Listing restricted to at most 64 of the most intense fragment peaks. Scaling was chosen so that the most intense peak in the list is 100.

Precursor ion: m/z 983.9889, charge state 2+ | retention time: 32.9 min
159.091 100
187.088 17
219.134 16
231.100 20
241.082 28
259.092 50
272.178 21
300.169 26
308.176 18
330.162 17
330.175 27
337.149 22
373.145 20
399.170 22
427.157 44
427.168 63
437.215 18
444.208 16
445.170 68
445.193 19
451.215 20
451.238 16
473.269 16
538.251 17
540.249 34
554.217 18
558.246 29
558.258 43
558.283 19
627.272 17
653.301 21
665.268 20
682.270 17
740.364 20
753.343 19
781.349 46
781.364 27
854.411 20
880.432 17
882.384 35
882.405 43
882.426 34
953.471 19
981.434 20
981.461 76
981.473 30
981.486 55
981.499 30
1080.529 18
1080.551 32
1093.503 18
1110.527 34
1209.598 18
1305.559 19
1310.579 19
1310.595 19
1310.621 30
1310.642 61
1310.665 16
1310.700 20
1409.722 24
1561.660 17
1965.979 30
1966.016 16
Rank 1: EEWLVTVQDTEAHVPDV [90%]
Modified residues: none
Elemental formula: C87H131N21O31
Precursor error: +15.9 ppm
Intensity explained: 33%
Cleavages seen: 7 of 16
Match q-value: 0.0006
Protein: Major vault protein (MVP, Q14764)
Protein positions: 247-263
Species: Homo sapiens
Observed mass: 1965.963 Da
Interpreted peaks:
159.091 → Imm-W
231.100 → a2
241.082 → b2-H2O
259.092 → b2
308.176 → int(AHV)
330.162 → y3
427.157 → b3-H2O
437.215 → int(EAHV)
444.208 → int(TVQD)
445.170 → b3
540.249 → b4-H2O
558.258 → b4
740.364 → b6-H2O
1093.503 → y10-NH3
1110.527 → y10
1209.598 → y11
1310.621 → y12
1409.722 → y13

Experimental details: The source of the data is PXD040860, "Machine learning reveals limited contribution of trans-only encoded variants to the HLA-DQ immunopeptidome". Sample species: Homo sapiens. Experimental condition: run type: fraction series; strain: IHW09060; material: HLA-homozygous B lymphoblastoid cells; medium: RPMI with 15% fetal bovine serum and sodium pyruvate; extract: HLA-DQ-bound peptides (SPVL3 antibody affinity eluate); fraction: RP-HPLC fraction 24. Sample preparation did not include digestion with a protease. Which instrument? TripleTOF 5600.